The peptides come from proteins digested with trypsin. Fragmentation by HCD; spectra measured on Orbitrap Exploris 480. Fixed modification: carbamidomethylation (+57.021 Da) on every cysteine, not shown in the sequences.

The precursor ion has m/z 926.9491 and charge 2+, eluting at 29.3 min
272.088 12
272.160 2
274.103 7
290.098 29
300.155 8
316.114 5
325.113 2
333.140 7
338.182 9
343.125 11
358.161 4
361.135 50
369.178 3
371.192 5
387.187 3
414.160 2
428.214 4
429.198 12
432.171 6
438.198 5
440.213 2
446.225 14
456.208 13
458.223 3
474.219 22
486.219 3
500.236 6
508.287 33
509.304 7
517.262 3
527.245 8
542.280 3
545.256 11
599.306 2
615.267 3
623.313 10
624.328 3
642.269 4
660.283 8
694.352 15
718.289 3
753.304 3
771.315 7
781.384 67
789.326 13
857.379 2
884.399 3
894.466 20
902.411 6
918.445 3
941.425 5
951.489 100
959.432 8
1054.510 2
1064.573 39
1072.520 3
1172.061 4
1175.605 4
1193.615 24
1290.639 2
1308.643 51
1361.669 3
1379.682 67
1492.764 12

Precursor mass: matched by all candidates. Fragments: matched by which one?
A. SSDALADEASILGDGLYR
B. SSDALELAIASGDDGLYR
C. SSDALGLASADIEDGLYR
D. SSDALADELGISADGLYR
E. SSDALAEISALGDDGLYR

D

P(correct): 99%
Interpreted peaks: y(2) (338.18), y(4) (508.29), y(5) (623.31), y(6) (694.35), y(7) (781.38), y(8) (894.47), y(9) (951.49), y(10) (1064.57), y(11) (1193.62), y(12) (1308.64), y(13) (1379.68), y(14) (1492.76), b(3) (290.10), b(4) (361.14), b(5) (474.22), b(6) (545.26), b(7) (660.28), b(8) (789.33), b(9) (902.41), b(10) (959.43), b(11) (1072.52), y(11)-H2O (1175.61), y(12)-H2O (1290.64), y(13)-H2O (1361.67), b(3)-H2O (272.09), b(4)-H2O (343.13), b(5)-H2O (456.21), b(6)-H2O (527.25), b(7)-H2O (642.27), b(8)-H2O (771.32), b(9)-H2O (884.40), b(10)-H2O (941.43), b(11)-H2O (1054.51), a(4) (333.14), a(5) (446.23), a(6) (517.26), internal-ISA (272.16), internal-SDA (274.10), internal-DAL (300.16), internal-ADE (316.11), internal-DEL (358.16), internal-DALA (371.19), internal-SDAL (387.19), internal-LADE (429.20)